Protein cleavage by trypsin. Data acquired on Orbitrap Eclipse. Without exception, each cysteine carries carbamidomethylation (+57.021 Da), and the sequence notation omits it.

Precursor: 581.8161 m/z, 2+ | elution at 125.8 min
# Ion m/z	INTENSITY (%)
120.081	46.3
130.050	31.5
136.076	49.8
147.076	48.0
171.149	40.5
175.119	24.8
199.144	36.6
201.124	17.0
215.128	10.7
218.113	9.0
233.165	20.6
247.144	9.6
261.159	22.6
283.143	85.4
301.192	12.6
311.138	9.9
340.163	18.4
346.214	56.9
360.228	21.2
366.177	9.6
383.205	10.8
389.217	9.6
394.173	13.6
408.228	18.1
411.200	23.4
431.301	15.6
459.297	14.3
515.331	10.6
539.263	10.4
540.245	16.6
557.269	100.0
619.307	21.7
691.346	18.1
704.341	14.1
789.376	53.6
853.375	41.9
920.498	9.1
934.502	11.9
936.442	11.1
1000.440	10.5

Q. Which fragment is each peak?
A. y1 (147.076), y2 (218.113), y6 (557.269), y7 (704.341), b2 (199.144), b3 (346.214), b4 (459.297), y1-NH3 (130.050), y6-NH3 (540.245), a2 (171.149), a4 (431.301), int. FL-CO (233.165), int. VF (247.144), int. FL (261.159), int. PGQ (283.143), int. PGQG (340.163), int. VFL (360.228), int. FLF (408.228), int. PGQGA (411.200), imm. F (120.081)

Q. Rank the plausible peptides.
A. VVFLFPGQGAQ
Reliability: almost certain
Other contenders: none

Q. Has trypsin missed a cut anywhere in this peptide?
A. Zero.